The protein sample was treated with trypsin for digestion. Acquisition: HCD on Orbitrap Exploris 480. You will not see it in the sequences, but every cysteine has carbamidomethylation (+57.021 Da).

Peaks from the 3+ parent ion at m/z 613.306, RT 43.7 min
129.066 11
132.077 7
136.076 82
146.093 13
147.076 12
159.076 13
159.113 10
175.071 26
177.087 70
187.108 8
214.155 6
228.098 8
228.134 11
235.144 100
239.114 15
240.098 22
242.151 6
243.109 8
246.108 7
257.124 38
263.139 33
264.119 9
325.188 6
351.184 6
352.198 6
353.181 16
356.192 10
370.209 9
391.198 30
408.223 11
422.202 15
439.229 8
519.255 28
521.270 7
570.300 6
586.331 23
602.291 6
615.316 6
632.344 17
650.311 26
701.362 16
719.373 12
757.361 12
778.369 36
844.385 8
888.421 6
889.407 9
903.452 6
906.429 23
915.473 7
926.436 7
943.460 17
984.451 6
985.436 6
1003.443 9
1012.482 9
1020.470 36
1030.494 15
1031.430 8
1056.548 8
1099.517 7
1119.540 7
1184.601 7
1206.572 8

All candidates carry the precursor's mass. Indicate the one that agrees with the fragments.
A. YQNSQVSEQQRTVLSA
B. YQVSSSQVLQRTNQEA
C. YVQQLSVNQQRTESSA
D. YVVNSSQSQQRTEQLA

C, YVQQLSVNQQRTESSA. Match counts for b and y ions: 1 for A, 1 for B, 13 for C and 3 for D.

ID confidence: 99%
Peak annotations: 136.076 imm(Y) | 147.076 internal-SS-CO | 159.076 y2-H2O | 159.113 internal-SV-CO | 175.071 internal-SS | 177.087 y2 | 187.108 internal-SV | 214.155 internal-QL-CO | 228.134 internal-VQ | 235.144 a2 | 242.151 internal-QL | 243.109 internal-NQ | 246.108 y3-H2O | 257.124 internal-QQ | 263.139 b2 | 264.119 y3 | 356.192 internal-VQQ | 370.209 internal-QQL | 391.198 b3 | 519.255 b4 | 615.316 b5-NH3 | 632.344 b5 | 650.311 y6 | 701.362 b6-H2O | 719.373 b6 | 778.369 y7 | 888.421 y8-H2O | 889.407 y8-NH3 | 906.429 y8 | 1003.443 y9-NH3 | 1020.470 y9 | 1119.540 y10 | 1206.572 y11